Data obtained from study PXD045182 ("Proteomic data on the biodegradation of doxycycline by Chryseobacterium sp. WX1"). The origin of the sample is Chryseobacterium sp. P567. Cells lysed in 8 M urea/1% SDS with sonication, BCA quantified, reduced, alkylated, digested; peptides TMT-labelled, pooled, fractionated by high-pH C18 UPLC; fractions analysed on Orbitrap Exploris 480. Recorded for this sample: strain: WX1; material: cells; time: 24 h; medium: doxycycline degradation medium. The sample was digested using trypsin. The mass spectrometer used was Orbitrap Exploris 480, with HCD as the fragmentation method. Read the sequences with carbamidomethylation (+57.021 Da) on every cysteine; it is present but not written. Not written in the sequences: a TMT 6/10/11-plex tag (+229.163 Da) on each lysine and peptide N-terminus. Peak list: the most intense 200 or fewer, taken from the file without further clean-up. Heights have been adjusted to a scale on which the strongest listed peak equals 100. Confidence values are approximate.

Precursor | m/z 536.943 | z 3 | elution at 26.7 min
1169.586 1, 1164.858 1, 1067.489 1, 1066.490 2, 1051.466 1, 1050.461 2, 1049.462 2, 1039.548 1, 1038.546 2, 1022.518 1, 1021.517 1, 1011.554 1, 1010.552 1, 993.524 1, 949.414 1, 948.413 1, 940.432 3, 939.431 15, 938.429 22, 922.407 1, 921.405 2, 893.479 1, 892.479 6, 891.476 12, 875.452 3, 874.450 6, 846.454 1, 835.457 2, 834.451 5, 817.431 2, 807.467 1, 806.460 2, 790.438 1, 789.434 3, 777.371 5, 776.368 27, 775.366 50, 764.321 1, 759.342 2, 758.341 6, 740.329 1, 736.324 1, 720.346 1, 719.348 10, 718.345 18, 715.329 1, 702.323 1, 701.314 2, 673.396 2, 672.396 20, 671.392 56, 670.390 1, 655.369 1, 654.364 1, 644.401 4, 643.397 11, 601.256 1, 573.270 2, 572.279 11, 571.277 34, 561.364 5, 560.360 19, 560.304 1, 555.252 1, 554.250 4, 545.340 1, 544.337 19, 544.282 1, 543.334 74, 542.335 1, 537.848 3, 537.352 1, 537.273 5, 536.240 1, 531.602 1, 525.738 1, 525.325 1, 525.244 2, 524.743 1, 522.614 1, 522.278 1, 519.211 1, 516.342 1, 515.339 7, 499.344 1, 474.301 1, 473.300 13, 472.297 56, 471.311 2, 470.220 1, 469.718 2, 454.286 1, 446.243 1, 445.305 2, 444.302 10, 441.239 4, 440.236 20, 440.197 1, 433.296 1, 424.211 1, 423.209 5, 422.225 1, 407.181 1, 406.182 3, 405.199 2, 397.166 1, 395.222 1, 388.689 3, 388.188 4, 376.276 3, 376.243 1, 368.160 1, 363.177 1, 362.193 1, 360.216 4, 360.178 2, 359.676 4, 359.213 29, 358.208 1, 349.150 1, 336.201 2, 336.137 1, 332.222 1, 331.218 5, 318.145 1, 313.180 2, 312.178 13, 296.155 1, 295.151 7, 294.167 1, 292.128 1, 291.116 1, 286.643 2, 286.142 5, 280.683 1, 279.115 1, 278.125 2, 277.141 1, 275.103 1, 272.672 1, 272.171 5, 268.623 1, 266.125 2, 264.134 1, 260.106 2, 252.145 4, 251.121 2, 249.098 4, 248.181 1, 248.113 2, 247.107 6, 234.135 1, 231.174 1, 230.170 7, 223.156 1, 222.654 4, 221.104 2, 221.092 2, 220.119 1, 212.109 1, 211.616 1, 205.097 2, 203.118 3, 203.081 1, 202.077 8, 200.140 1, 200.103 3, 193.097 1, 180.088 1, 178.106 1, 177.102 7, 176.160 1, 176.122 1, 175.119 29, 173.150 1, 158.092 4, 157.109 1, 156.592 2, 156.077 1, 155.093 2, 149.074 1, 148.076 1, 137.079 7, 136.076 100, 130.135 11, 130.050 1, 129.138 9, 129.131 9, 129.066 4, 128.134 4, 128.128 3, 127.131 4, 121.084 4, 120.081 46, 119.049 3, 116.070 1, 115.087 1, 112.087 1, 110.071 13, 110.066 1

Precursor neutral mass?
Applying (m/z − 1.00728) × 3 yields 1607.807 Da.

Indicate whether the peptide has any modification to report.
Negative.

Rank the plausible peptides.
EIAQYGFMQHR
Confidence: almost certain

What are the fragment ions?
[(110.071, "immonium H"), (112.087, "immonium R-NH3"), (120.081, "immonium F"), (121.084, "immonium F 13C"), (127.131, "reporter ion"), (128.128, "reporter ion"), (128.134, "reporter ion"), (129.131, "reporter ion"), (129.138, "reporter ion"), (130.135, "reporter ion"), (136.076, "immonium Y"), (137.079, "immonium Y 13C"), (156.592, "y2++"), (157.109, "y1-H2O"), (158.092, "y1-NH3"), (175.119, "y1"), (176.122, "y1 13C"), (177.102, "int. GF-CO"), (178.106, "int. GF-CO 13C"), (193.097, "int. YG-CO"), (200.103, "int. AQ"), (205.097, "int. GF"), (212.109, "y3-NH3++"), (221.092, "int. YG"), (230.170, "tag ion"), (231.174, "tag ion 13C"), (251.121, "int. FM-CO"), (260.106, "int. MQ"), (264.134, "int. QY-CO"), (266.125, "int. QH"), (279.115, "int. FM"), (286.142, "y4++"), (286.643, "y4++ 13C"), (292.128, "int. QY"), (294.167, "y2-H2O"), (295.151, "y2-NH3"), (296.155, "y2-NH3 13C"), (312.178, "y2"), (313.180, "y2 13C"), (331.218, "a1"), (332.222, "a1 13C"), (336.137, "int. GFM"), (349.150, "int. QYG"), (359.213, "b1"), (359.676, "y5++"), (360.178, "y5++ 13C"), (360.216, "b1 13C"), (368.160, "int. YGF"), (388.188, "y6++"), (388.689, "y6++ 13C"), (397.166, "int. MQH"), (422.225, "y3-H2O"), (423.209, "y3-NH3"), (424.211, "y3-NH3 13C"), (440.236, "y3"), (441.239, "y3 13C"), (444.302, "a2"), (445.305, "a2 13C"), (454.286, "b2-H2O"), (469.718, "y7++"), (470.220, "y7++ 13C"), (472.297, "b2"), (473.300, "b2 13C"), (474.301, "b2 13C2"), (515.339, "a3"), (516.342, "a3 13C"), (525.325, "b3-H2O"), (543.334, "b3"), (544.337, "b3 13C"), (545.340, "b3 13C2"), (554.250, "y4-NH3"), (555.252, "y4-NH3 13C"), (571.277, "y4"), (572.279, "y4 13C"), (643.397, "a4"), (644.401, "a4 13C"), (654.364, "b4-NH3"), (655.369, "b4-NH3 13C"), (671.392, "b4"), (672.396, "b4 13C"), (673.396, "b4 13C2"), (701.314, "y5-NH3"), (702.323, "y5-NH3 13C"), (718.345, "y5"), (719.348, "y5 13C"), (720.346, "y5 13C2"), (758.341, "y6-NH3"), (759.342, "y6-NH3 13C"), (775.366, "y6"), (776.368, "y6 13C"), (777.371, "y6 13C2"), (806.460, "a5"), (807.467, "a5 13C"), (817.431, "b5-NH3"), (834.451, "b5"), (835.457, "b5 13C"), (874.450, "b6-NH3"), (875.452, "b6-NH3 13C"), (891.476, "b6"), (892.479, "b6 13C"), (893.479, "b6 13C2"), (921.405, "y7-NH3"), (922.407, "y7-NH3 13C"), (938.429, "y7"), (939.431, "y7 13C"), (940.432, "y7 13C2"), (1010.552, "a7"), (1011.554, "a7 13C"), (1021.517, "b7-NH3"), (1022.518, "b7-NH3 13C"), (1038.546, "b7"), (1039.548, "b7 13C"), (1049.462, "y8-NH3"), (1050.461, "y8-NH3 13C"), (1051.466, "y8-NH3 13C2"), (1066.490, "y8"), (1067.489, "y8 13C"), (1169.586, "b8")]

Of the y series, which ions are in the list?
y1, y2, y3, y4, y5, y6, y7 and y8.

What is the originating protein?
HTH luxR-type domain-containing protein (EU348_01135, A0A411DHK5, Chryseobacterium indologenes), residues 443 to 453.

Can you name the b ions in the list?
b1, b2, b3, b4, b5, b6, b7 and b8.

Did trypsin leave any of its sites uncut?
No, none.